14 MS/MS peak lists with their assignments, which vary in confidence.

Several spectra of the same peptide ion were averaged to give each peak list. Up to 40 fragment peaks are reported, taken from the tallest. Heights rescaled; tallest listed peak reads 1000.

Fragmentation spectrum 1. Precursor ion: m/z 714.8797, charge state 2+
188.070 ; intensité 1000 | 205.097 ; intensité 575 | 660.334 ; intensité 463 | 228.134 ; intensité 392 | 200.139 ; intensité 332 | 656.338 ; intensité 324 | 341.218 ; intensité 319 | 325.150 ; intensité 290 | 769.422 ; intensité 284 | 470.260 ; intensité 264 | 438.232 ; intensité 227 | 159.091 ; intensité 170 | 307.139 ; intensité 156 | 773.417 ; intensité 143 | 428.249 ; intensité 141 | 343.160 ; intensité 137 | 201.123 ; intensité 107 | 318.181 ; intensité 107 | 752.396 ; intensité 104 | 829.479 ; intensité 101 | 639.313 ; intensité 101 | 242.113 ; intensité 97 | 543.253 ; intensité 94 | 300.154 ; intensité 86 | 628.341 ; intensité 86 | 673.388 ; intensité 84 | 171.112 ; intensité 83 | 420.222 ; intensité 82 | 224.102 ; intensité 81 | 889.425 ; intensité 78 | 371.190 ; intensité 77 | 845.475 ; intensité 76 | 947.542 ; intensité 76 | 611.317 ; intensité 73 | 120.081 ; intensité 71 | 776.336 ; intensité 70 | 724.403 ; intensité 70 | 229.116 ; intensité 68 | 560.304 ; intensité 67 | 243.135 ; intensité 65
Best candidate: NLIEWLPGSTIW
Confidence: high, 99%
Modifications: none
Protein match: Maltoporin (lamB, P02943)
Peak identities: 205.097 = y1+ | 318.181 = y2+ | 660.334 = y6+ | 773.417 = y7+ | 228.134 = b2+ | 341.218 = b3+ | 470.260 = b4+ | 656.338 = b5+ | 769.422 = b6+ | 639.313 = b5-NH3+ | 752.396 = b6-NH3+ | 200.139 = a2+ | 628.341 = a5+ | 224.102 = internal-PGS-H2O | 242.113 = internal-PGS | 243.135 = internal-IE | 343.160 = internal-PGST | 159.091 = imm W

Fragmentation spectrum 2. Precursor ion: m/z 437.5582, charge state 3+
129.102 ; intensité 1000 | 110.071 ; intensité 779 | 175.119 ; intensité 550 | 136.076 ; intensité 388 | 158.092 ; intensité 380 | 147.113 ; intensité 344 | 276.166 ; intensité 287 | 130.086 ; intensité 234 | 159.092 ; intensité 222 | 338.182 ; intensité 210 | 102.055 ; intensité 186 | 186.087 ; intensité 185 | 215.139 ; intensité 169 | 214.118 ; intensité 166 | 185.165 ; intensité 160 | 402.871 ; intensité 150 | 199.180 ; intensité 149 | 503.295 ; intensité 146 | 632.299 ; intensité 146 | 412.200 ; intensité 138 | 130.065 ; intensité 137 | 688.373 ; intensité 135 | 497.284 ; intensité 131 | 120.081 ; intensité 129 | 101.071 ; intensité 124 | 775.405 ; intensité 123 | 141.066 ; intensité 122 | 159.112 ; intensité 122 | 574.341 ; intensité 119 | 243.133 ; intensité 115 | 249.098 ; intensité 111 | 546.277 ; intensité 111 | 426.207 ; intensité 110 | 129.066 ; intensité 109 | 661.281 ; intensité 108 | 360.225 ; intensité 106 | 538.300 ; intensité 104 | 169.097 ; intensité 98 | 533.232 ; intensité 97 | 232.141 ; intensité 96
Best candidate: NAGHGLTYHNVK
Confidence: fairly high, 90%
Modifications: none
Protein match: Pyridoxine 5'-phosphate synthase (pdxJ, P0A794)
Peak identities: 147.113 = y1+ | 360.225 = y3+ | 497.284 = y4+ | 186.087 = b2+ | 129.102 = y1-H2O+ | 130.086 = y1-NH3+ | 158.092 = a2+ | 110.071 = imm H | 136.076 = imm Y

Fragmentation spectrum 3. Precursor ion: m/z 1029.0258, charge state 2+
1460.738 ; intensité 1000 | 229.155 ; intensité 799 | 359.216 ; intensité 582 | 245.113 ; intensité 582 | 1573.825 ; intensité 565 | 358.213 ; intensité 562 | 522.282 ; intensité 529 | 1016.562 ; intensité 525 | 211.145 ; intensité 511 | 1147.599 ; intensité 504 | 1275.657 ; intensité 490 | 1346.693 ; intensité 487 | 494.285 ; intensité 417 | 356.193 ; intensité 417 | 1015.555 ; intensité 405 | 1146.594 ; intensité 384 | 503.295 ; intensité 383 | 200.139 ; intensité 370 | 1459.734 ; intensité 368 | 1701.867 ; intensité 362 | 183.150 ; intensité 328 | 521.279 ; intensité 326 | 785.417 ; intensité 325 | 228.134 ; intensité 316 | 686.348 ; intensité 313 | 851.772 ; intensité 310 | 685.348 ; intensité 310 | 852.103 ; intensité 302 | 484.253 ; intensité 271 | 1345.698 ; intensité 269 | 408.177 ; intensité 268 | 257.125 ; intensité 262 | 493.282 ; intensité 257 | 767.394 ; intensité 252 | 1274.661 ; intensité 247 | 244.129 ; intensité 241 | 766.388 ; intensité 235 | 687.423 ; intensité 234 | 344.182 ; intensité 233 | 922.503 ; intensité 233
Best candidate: NLQQLN(deam)AQMAQEAINLTR
Confidence: high, 99%
Modifications: deamidation on N6
Protein match: DNA recombination protein RmuC (rmuC, P0AG71)
Peak identities: 503.295 = y4+ | 687.423 = y6+ | 1015.555 = y9+ | 1146.594 = y10+ | 1274.661 = y11+ | 1345.698 = y12+ | 1460.738 = y13+ | 1573.825 = y14+ | 1701.867 = y15+ | 228.134 = b2+ | 356.193 = b3+ | 484.253 = b4+ | 766.388 = b7-NH3+ | 200.139 = a2+ | 1147.599 = y10+ 13C

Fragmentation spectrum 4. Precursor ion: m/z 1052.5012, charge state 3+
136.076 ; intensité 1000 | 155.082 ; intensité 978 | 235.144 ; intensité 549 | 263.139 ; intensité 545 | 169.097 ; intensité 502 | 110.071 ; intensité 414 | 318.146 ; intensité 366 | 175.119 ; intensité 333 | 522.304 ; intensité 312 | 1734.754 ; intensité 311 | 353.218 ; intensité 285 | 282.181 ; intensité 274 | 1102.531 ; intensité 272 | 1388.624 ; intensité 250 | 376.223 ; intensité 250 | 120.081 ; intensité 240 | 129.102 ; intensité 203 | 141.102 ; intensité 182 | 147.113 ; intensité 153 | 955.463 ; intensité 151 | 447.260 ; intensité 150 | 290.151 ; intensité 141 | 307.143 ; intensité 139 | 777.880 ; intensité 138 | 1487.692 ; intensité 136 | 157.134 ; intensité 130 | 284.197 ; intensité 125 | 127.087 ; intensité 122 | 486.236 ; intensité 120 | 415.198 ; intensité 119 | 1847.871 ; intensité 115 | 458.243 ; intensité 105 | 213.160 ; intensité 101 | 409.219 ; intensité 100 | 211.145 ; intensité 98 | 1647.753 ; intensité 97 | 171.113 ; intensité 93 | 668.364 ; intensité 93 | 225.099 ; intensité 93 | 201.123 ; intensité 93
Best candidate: PGYPAIAISDVSHISC(cam)VGNDFGFNDIFSR
Confidence: high, 99%
Modifications: carbamidomethylation on C16
Protein match: Phosphoheptose isomerase (gmhA, P63224)
Peak identities: 175.119 = y1+ | 409.219 = y3+ | 522.304 = y4+ | 955.463 = y8+ | 1102.531 = y9+ | 1388.624 = y12+ | 1487.692 = y13+ | 1734.754 = y15+ | 155.082 = b2+ | 318.146 = b3+ | 415.198 = b4+ | 486.236 = b5+ | 127.087 = a2+ | 290.151 = a3+ | 458.243 = a5+ | 141.102 = internal-PA-CO | 169.097 = internal-PA | 201.123 = internal-IS | 225.099 = internal-SH | 282.181 = internal-PAI | 353.218 = internal-PAIA | 110.071 = imm H | 120.081 = imm F | 136.076 = imm Y

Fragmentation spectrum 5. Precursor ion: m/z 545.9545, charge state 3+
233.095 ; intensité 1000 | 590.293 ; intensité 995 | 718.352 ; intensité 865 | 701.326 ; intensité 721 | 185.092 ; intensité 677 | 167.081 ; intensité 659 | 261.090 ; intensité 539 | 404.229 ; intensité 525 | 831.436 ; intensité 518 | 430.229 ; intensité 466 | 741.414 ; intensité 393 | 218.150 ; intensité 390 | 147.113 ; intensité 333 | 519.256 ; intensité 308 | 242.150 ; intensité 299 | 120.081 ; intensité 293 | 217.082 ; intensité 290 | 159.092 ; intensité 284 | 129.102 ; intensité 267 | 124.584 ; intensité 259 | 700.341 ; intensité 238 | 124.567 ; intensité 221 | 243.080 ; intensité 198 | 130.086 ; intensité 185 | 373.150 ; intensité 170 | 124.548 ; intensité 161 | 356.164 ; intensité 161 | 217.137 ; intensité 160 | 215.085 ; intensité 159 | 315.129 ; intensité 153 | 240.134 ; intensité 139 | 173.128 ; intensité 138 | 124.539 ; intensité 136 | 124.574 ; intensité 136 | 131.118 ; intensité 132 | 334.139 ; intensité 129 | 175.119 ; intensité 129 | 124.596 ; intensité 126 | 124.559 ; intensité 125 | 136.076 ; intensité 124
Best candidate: PAAWQNNLPLTPADK
Confidence: fairly high, 90%
Modifications: none
Protein match: Protein-methionine-sulfoxide reductase catalytic subunit MsrP (msrP, P76342)
Peak identities: 147.113 = y1+ | 430.229 = y4+ | 741.414 = y7+ | 240.134 = b3+ | 129.102 = y1-H2O+ | 130.086 = y1-NH3+ | 159.092 = imm W

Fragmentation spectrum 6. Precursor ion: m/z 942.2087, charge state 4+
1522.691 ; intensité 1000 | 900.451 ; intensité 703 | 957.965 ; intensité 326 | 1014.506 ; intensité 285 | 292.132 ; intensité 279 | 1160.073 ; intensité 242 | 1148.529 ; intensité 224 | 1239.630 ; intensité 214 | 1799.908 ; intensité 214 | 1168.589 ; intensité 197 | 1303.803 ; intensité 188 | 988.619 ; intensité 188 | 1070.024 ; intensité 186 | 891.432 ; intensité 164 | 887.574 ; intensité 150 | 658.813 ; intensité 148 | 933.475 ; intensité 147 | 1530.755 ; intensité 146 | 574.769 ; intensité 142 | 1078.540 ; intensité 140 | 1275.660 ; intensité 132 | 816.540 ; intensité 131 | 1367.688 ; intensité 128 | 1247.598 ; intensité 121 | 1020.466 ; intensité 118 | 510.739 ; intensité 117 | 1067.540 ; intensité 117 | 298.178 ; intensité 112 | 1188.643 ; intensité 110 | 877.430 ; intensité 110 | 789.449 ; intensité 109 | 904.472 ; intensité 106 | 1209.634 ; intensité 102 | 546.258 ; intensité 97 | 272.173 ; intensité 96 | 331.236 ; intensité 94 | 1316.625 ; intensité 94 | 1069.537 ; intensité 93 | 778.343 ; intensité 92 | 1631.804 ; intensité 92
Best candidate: NFKEGSDIEAGVSLYQIDPATYQATYDSAKGDLAK
Confidence: high, 99%
Modifications: none
Protein match: Multidrug efflux pump subunit AcrA (acrA, P0AE06)
Peak identities: 331.236 = y3+ | 789.449 = y8+ | 904.472 = y9+ | 1067.540 = y10+ | 1168.589 = y11+ | 1239.630 = y12+ | 1367.688 = y13+ | 1530.755 = y14+ | 1631.804 = y15+ | 1799.908 = y17+ | 900.451 = y17++ | 957.965 = y18++ | 1014.506 = y19++ | 1078.540 = y20++ | 1160.073 = y21++ | 778.343 = b7+ | 891.432 = b8+ | 1020.466 = b9+ | 510.739 = b9++ | 546.258 = b10++ | 1148.529 = b11+ | 574.769 = b11++ | 1247.598 = b12+ | 1069.537 = y20-H2O++ | 1070.024 = y20-NH3++ | 1316.625 = b13-H2O+ | 658.813 = b13-H2O++ | 292.132 = internal-YQ

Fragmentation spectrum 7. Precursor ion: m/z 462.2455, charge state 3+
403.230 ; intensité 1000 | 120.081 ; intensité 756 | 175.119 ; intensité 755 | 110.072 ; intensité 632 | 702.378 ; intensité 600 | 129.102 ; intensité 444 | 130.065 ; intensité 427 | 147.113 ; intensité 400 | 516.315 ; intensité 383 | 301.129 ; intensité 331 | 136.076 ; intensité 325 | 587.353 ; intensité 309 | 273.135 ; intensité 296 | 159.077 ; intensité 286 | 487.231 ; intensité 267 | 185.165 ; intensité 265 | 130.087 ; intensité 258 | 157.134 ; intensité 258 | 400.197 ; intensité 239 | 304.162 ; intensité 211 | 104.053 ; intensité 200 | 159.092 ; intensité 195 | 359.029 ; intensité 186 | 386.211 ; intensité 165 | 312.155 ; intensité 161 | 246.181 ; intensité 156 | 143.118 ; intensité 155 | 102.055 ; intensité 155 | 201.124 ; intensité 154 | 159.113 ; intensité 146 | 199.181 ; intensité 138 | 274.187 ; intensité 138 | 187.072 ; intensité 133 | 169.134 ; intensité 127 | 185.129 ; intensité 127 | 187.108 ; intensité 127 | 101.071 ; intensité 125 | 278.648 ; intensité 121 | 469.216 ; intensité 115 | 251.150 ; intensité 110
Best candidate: NWVSPVDAIVER
Confidence: high, 99%
Modifications: none
Protein match: Leucine--tRNA ligase (leuS, P07813)
Peak identities: 175.119 = y1+ | 304.162 = y2+ | 403.230 = y3+ | 516.315 = y4+ | 587.353 = y5+ | 702.378 = y6+ | 301.129 = b2+ | 400.197 = b3+ | 487.231 = b4+ | 469.216 = b4-H2O+ | 273.135 = a2+ | 157.134 = internal-AI-CO | 159.077 = internal-DA-CO | 159.113 = internal-VS-CO | 185.129 = internal-AI | 187.072 = internal-DA | 187.108 = internal-VS | 312.155 = internal-PVD | 102.055 = imm E | 159.092 = imm W

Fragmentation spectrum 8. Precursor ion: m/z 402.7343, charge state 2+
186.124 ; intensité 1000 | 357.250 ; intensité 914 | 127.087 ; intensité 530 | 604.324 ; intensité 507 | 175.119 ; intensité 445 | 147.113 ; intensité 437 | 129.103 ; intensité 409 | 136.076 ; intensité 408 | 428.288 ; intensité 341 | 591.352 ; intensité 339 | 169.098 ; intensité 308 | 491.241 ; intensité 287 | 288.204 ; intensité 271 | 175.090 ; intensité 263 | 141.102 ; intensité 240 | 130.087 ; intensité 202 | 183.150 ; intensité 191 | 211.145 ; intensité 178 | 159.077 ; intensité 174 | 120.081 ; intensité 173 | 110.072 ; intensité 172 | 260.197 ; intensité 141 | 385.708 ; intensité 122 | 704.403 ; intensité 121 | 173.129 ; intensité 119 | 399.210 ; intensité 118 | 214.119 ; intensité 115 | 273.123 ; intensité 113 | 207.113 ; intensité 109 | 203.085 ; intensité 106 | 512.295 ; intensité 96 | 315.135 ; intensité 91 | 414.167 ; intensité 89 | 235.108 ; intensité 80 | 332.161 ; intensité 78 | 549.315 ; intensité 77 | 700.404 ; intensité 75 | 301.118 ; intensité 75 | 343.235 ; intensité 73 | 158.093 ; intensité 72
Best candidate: NVYAPLK
Confidence: high, 99%
Modifications: none
Protein match: Chromosome partition protein MukF (mukF, P60293)
Peak identities: 147.113 = y1+ | 260.197 = y2+ | 357.250 = y3+ | 428.288 = y4+ | 591.352 = y5+ | 214.119 = b2+ | 129.103 = y1-H2O+ | 130.087 = y1-NH3+ | 186.124 = a2+ | 141.102 = internal-AP-CO | 169.098 = internal-AP | 183.150 = internal-PL-CO | 207.113 = internal-YA-CO | 211.145 = internal-PL | 235.108 = internal-YA | 332.161 = internal-YAP | 136.076 = imm Y

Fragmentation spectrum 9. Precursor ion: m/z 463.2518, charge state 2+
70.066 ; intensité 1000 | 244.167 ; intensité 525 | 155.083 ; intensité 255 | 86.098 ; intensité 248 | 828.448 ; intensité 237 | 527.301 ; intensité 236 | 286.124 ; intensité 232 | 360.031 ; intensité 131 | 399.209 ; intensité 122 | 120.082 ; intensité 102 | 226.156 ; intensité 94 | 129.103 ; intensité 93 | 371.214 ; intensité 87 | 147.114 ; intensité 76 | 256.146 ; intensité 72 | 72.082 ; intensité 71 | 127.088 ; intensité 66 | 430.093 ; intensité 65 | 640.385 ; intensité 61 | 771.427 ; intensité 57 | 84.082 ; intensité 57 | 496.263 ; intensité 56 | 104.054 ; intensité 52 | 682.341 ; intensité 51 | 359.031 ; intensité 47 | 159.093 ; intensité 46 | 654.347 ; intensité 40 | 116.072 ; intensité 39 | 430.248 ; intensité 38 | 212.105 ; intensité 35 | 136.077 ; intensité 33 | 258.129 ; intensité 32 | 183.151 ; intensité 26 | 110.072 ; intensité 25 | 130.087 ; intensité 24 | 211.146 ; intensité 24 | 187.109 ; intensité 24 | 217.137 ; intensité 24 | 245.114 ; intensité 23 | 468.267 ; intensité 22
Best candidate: PGMLPWPK
Confidence: high, 99%
Modifications: none
Protein match: Dihydrolipoyllysine-residue acetyltransferase component of pyruvate dehydrogenase complex (aceF, P06959)
Peak identities: 147.114 = y1+ | 244.167 = y2+ | 430.248 = y3+ | 527.301 = y4+ | 640.385 = y5+ | 771.427 = y6+ | 828.448 = y7+ | 155.083 = b2+ | 286.124 = b3+ | 399.209 = b4+ | 496.263 = b5+ | 682.341 = b6+ | 129.103 = y1-H2O+ | 130.087 = y1-NH3+ | 226.156 = y2-H2O+ | 127.088 = a2+ | 258.129 = a3+ | 371.214 = a4+ | 468.267 = a5+ | 654.347 = a6+ | 183.151 = internal-LP-CO | 211.146 = internal-LP | 70.066 = imm P | 84.082 = imm K-NH3 | 86.098 = imm L/I | 104.054 = imm M | 159.093 = imm W

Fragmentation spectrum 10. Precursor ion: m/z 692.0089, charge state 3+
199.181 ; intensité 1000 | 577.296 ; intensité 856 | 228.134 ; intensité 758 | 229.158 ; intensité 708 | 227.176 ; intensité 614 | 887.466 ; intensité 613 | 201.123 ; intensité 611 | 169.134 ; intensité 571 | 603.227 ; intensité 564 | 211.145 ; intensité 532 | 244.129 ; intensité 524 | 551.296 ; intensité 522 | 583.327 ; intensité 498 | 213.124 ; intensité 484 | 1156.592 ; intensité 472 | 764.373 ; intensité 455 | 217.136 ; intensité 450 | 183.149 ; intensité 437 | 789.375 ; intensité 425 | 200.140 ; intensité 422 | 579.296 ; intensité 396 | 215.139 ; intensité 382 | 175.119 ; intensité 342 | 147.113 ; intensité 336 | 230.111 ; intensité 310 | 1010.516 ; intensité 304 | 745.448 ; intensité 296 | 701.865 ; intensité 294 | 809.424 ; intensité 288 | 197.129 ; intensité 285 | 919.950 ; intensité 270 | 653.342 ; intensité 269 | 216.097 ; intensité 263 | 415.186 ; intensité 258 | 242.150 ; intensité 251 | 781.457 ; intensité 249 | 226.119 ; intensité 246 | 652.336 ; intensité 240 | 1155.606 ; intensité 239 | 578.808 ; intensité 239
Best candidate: PGAELLLGDDESINATMTAR
Confidence: low, 60%
Peak identities: 175.119 = y1+ | 579.296 = y5+ | 764.373 = y7+ | 226.119 = b3+

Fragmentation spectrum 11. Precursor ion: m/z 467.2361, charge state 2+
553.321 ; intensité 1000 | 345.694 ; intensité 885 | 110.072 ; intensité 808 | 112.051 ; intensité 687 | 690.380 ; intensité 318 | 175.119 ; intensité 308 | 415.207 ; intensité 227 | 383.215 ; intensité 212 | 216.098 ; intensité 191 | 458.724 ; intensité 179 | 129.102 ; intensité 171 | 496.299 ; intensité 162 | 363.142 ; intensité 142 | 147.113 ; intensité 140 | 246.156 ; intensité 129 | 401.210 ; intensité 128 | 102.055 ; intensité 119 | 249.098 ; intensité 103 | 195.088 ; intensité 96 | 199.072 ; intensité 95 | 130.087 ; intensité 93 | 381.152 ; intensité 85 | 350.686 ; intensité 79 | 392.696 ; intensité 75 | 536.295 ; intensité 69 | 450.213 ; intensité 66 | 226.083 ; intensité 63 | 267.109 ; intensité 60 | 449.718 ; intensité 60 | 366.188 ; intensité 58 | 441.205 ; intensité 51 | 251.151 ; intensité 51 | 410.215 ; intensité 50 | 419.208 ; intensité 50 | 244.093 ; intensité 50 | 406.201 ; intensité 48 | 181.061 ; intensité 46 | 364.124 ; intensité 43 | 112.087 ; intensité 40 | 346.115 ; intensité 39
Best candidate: NEHGLHAR
Confidence: high, 99%
Modifications: none
Protein match: Multiphosphoryl transfer protein (fruB, P69811)
Peak identities: 175.119 = y1+ | 246.156 = y2+ | 383.215 = y3+ | 496.299 = y4+ | 553.321 = y5+ | 690.380 = y6+ | 345.694 = y6++ | 410.215 = y7++ | 244.093 = b2+ | 381.152 = b3+ | 366.188 = y3-NH3+ | 536.295 = y5-NH3+ | 401.210 = y7-H2O++ | 226.083 = b2-H2O+ | 363.142 = b3-H2O+ | 364.124 = b3-NH3+ | 216.098 = a2+ | 458.724 = precursor-NH3++ | 195.088 = internal-HG | 249.098 = internal-EH-H2O | 251.151 = internal-LH | 267.109 = internal-EH | 102.055 = imm E | 110.072 = imm H | 112.087 = imm R-NH3

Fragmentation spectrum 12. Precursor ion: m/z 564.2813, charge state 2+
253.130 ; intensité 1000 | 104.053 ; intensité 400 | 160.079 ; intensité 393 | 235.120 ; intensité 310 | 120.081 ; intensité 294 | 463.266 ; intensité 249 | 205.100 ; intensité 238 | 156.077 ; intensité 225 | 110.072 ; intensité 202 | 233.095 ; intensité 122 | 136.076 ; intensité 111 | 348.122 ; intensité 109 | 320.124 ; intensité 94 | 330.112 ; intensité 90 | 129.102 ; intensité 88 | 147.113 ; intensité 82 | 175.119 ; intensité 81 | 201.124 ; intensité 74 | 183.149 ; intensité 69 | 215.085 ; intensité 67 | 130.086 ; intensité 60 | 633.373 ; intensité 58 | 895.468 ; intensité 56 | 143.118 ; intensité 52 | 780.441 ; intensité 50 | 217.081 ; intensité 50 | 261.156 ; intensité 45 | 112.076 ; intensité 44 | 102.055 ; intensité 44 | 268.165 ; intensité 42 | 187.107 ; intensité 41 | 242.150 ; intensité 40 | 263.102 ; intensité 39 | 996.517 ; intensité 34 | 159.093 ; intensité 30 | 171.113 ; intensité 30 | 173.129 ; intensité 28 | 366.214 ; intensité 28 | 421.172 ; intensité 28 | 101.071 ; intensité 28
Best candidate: MTDFGLPLPH
Confidence: high, 99%
Modifications: none
Protein match: Imidazole glycerol phosphate synthase subunit HisH (hisH, P60595)
Peak identities: 156.077 = y1+ | 253.130 = y2+ | 366.214 = y3+ | 463.266 = y4+ | 633.373 = y6+ | 780.441 = y7+ | 895.468 = y8+ | 996.517 = y9+ | 233.095 = b2+ | 348.122 = b3+ | 235.120 = y2-H2O+ | 215.085 = b2-H2O+ | 330.112 = b3-H2O+ | 205.100 = a2+ | 320.124 = a3+ | 143.118 = internal-GL-CO | 171.113 = internal-GL | 217.081 = internal-TD | 263.102 = internal-DF | 268.165 = internal-GLP | 421.172 = internal-TDFG | 104.053 = imm M | 110.072 = imm H | 120.081 = imm F

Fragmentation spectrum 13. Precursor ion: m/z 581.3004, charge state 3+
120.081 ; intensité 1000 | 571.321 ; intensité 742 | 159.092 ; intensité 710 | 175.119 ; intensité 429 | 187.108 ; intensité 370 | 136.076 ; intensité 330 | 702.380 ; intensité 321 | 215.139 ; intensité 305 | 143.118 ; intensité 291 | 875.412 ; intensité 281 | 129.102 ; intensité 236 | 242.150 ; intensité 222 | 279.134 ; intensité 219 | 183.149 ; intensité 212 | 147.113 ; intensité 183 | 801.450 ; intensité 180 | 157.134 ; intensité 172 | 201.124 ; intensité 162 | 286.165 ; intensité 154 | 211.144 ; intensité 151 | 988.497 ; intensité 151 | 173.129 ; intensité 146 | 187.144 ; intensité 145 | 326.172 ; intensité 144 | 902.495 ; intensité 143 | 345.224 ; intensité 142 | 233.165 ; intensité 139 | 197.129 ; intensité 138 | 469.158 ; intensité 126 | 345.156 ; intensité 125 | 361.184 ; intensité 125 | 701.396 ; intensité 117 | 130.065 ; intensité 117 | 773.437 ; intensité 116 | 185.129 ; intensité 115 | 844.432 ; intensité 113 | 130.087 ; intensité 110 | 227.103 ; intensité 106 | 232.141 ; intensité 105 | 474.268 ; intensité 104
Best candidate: N(deam)GISQVGAVASWPIADR
Confidence: fairly high, 90%
Modifications: deamidation on N1
Protein match: LPS-assembly protein LptD (lptD, P31554)
Peak identities: 175.119 = y1+ | 361.184 = y3+ | 474.268 = y4+ | 571.321 = y5+ | 286.165 = y5++ | 844.432 = y7+ | 242.150 = internal-AVA | 345.156 = internal-ASW | 159.092 = imm W

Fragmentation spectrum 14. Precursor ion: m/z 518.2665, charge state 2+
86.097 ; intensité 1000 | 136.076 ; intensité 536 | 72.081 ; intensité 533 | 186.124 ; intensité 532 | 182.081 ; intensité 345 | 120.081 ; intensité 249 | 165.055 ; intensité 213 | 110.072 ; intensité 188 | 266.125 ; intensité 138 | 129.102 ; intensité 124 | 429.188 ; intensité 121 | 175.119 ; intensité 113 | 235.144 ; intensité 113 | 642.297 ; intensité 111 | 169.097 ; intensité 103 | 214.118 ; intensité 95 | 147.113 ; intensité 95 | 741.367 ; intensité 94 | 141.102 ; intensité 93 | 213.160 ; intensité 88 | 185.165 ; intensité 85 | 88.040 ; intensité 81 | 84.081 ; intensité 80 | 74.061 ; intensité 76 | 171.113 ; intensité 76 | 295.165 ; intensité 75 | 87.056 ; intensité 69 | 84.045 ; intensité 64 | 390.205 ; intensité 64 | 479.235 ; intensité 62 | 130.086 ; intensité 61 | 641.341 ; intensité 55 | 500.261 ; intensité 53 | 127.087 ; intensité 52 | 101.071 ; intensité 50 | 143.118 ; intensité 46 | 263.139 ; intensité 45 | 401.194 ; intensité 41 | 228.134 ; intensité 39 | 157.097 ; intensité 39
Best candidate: NVGAHYVLY
Confidence: high, 99%
Modifications: none
Protein match: Penicillin-binding protein activator LpoB (lpoB, P0AB38)
Peak identities: 182.081 = y1+ | 295.165 = y2+ | 214.118 = b2+ | 479.235 = b5+ | 642.297 = b6+ | 741.367 = b7+ | 87.056 = a1+ | 186.124 = a2+ | 129.102 = internal-VG-CO | 157.097 = internal-VG | 185.165 = internal-VL-CO | 213.160 = internal-VL | 228.134 = internal-VGA | 235.144 = internal-YV-CO | 263.139 = internal-YV | 266.125 = internal-GAH | 429.188 = internal-GAHY | 72.081 = imm V | 86.097 = imm L/I | 110.072 = imm H | 136.076 = imm Y

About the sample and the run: Origin (species): Escherichia coli. Which fragmentation method? HCD.